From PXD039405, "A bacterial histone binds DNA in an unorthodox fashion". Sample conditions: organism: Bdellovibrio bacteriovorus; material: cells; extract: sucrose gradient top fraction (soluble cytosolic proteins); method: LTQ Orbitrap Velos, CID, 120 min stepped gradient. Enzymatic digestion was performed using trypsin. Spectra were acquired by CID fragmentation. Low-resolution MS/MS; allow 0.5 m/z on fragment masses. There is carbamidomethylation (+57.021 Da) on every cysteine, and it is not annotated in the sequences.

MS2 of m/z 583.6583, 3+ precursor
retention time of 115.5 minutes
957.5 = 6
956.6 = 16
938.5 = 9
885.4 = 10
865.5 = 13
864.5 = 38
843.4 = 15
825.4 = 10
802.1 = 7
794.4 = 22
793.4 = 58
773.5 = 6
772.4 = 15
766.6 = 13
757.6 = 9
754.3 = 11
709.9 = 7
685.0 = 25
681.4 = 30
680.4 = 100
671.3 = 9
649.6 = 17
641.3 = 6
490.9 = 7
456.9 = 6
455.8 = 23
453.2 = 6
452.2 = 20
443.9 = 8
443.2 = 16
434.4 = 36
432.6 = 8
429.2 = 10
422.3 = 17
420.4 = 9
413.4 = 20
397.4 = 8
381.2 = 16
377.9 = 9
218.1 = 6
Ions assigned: 218.1 = y2, 381.2 = y3, 452.2 = y4, 680.4 = y6, 793.4 = y7, 864.5 = y8, 432.6 = y8^2, 671.3 = b7, 772.4 = b8, 885.4 = b9, 443.2 = b9^2, 956.6 = b10, 649.6 = b13^2, 685.0 = b14^2, 766.6 = b15^2, 802.1 = b16^2, 754.3 = b8-H2O, 377.9 = b8-H2O^2, 938.5 = b10-H2O, 757.6 = b15-H2O^2, 434.4 = b9-H2O^2 or y4-H2O, 453.2 = y4 13C, 681.4 = y6 13C, 773.5 = b8 13C, 794.4 = y7 13C, 865.5 = y8 13C, 957.5 = b10 13C
Putative IDs:
#1 LSGRDAATIALVEAYAK, probability 0.99
Molecular formula: C77H129N21O25 | Share of listed intensity explained: 78% | Bond coverage: 9 of 16 | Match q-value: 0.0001 | Protein's organism: Bdellovibrio bacteriovorus | Order not shown by the fragments: L1-A7, V12-E13